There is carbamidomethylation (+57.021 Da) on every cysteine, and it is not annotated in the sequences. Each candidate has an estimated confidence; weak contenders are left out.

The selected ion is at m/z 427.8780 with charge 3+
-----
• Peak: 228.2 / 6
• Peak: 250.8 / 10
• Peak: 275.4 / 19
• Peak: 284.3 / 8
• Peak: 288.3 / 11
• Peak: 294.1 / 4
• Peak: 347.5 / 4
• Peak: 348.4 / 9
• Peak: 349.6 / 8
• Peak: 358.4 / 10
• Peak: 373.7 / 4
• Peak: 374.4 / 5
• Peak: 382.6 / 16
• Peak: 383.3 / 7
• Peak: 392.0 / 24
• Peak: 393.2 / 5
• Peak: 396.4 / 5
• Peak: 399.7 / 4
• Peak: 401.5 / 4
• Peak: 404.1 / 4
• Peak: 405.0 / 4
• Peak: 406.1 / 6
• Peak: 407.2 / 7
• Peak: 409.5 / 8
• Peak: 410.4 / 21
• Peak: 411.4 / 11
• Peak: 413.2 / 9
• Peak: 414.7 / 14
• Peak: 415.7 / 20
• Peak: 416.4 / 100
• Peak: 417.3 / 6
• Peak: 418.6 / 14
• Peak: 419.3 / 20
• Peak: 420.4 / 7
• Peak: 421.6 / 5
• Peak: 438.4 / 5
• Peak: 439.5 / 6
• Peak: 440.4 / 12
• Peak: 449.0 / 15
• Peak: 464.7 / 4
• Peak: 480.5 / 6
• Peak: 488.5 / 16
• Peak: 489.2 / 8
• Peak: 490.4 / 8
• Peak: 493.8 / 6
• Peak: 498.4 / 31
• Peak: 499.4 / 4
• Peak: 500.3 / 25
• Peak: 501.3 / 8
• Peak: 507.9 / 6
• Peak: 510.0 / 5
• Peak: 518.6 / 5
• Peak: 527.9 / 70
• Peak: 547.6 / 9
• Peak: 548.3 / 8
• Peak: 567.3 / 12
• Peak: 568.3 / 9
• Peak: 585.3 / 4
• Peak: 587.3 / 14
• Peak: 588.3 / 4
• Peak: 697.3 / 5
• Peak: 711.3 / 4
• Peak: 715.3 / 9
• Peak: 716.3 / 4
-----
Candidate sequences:
* HAQTEQSPDIR	confident
Modified residues: none | Molecular formula: C52H84N18O20 | Calculated monoisotopic mass: 1280.6109 Da | Precursor error: +1.0 ppm | Backbone bonds with an ion: 5 of 10 | Residues whose order the peaks leave open: H1-E5, I10-R11
Assigned peaks: 250.8: y4^2, 275.4: b5-18^2, 288.3: y2, 294.1: y5^2, 348.4: b6^2, 358.4: y6^2, 382.6: b7-18^2, 392.0: b7^2, 440.4: b8^2, 500.3: y4, 501.3: y4 13C, 567.3: b5, 587.3: y5, 588.3: y5 13C, 715.3: y6, 716.3: y6 13C

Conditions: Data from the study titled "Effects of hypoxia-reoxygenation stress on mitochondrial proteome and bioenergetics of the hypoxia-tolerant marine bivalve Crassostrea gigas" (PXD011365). The sample under study is from Magallana gigas. The sample: material: gill mitochondria; extract: phosphoprotein-enriched mitochondrial proteins. The protease here was trypsin. Fragment tolerance: 0.5 m/z.